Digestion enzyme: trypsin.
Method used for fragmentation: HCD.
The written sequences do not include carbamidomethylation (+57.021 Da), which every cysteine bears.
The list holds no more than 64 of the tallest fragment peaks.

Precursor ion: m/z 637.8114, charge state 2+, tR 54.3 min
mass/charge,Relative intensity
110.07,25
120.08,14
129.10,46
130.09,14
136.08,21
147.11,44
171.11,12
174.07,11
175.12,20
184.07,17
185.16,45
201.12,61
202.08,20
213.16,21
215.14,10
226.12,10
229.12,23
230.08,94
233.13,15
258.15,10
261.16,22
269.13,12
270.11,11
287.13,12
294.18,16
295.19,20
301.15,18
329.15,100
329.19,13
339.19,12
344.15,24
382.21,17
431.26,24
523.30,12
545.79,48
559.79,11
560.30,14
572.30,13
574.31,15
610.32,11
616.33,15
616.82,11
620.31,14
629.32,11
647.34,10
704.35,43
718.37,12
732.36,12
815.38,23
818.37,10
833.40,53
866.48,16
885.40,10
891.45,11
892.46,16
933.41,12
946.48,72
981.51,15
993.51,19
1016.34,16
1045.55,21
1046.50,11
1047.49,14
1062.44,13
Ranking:
#1 NDVIEGSEGLNK 99%
PTMs: none
Chemical formula: C52H87N15O22
Theoretical neutral mass: 1273.6150 Da
Cleavages seen: 9 of 11
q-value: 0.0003
Residues the ladder does not order: N1-D2, G9-L10
Ion assignments: 147.11 -> y(1), 261.16 -> y(2), 431.26 -> y(4), 560.30 -> y(5), 647.34 -> y(6), 704.35 -> y(7), 833.40 -> y(8), 946.48 -> y(9), 1045.55 -> y(10), 230.08 -> b(2), 329.15 -> b(3), 129.10 -> y(1)-18, 130.09 -> y(1)-17, 629.32 -> y(6)-18, 815.38 -> y(8)-18, 202.08 -> a(2), 301.15 -> a(3), 171.11 -> int. GL, 185.16 -> int. VI-28, 213.16 -> int. VI